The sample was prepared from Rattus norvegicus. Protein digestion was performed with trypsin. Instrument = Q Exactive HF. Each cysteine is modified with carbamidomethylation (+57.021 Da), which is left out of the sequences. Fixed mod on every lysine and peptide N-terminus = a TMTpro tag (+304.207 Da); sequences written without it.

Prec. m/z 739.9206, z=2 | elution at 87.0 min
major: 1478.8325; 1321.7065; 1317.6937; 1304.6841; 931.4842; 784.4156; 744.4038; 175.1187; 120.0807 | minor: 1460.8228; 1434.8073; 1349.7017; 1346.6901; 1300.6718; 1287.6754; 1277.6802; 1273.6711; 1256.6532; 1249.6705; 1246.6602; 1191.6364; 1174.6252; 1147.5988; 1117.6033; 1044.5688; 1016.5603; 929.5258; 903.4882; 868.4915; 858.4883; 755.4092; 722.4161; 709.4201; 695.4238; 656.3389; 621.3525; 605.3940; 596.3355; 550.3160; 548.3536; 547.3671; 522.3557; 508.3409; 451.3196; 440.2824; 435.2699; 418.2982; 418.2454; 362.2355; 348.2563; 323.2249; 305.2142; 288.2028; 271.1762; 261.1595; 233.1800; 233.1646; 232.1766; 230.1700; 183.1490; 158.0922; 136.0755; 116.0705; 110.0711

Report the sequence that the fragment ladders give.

The uncharged mass of the precursor at m/z 739.9206 (2+) is 1477.827 Da.

y series, C-terminal end first, starting from the mass of water plus a proton (19.018):
y1 175.1187: +156.1009 = R
y2 288.2028: +113.0841 = L/I
y3 435.2699: +147.0671 = F
y4 548.3536: +113.0837 = L/I
y5 695.4238: +147.0702 = F
y6 858.4883: +163.0645 = Y
y7 929.5258: +71.0375 = A
y8 1016.5603: +87.0345 = S
y9 1117.6033: +101.0430 = T
From the final y ion to the full peptide (MH+): 361.23 = G with the terminal +304.21

b series from the N-terminal end, starting value H+ (1.007):
b1 362.2355: +361.2282 = G with the terminal +304.21
b3 550.3160: +188.0805 = perhaps G + M, or S + T (order unknown)
b4 621.3525: +71.0365 = A
b5 784.4156: +163.0631 = Y
b6 931.4842: +147.0686 = F
b7 1044.5688: +113.0846 = L/I
b8 1191.6364: +147.0676 = F
MH+ less water exceeds the last b ion by 269.19, corresponding to perhaps L/I + R (order unknown)

matched_peptide = GTSAYFLFLR; calculated_mass = 1477.825 Da. These steps cannot tell L from I.

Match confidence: 99%
Identified fragments: 175.1187 y1 +R; 288.2028 y2 +L; 435.2699 y3 +F; 548.3536 y4 +L; 695.4238 y5 +F; 858.4883 y6 +Y; 929.5258 y7 +A; 1016.5603 y8 +S; 1117.6033 y9 +T; 362.2355 b1 +G; 550.3160 b3 +TS; 621.3525 b4 +A; 784.4156 b5 +Y; 931.4842 b6 +F; 1044.5688 b7 +L; 1191.6364 b8 +F; 158.0922 y1-NH3; 271.1762 y2-NH3; 418.2454 y3-NH3; 903.4882 a6; 1478.8325 precursor; 120.0807 imm(F); 136.0755 imm(Y); 305.2142 tag ion